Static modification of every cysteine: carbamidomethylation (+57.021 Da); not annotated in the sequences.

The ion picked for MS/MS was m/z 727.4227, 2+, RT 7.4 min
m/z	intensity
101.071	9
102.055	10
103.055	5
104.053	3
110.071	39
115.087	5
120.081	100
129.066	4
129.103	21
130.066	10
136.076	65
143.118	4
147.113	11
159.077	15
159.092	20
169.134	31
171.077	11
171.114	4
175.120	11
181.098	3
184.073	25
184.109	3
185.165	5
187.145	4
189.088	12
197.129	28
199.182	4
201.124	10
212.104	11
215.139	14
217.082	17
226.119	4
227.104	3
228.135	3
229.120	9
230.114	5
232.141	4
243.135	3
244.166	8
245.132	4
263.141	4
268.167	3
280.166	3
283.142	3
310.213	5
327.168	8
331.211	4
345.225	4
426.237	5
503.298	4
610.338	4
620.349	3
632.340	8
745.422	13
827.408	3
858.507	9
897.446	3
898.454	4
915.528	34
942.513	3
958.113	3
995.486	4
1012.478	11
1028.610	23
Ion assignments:
* 175.120 = y1 +R
* 345.225 = y3 +GL
* 503.298 = y5 +SA
* 632.340 = y6 +E
* 745.422 = y7 +I
* 858.507 = y8 +L
* 915.528 = y9 +G
* 1028.610 = y10 +I
* 159.077 = b2 +TG
* 230.114 = b3 +A
* 327.168 = b4 +P
* 426.237 = b5 +V
* 212.104 = b3-H2O
* 226.119 = internal-GAP
* 268.167 = internal-APV
* 310.213 = internal-PVI
* 102.055 = Imm-E
Assignment: TGAPVIGLIESAGLR
Certainty: firm
Mods: none
Theoretical neutral mass: 1452.8300 Da
Explained intensity: 24%

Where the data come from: Proteins were proteolysed with trypsin. Instrument = Q Exactive.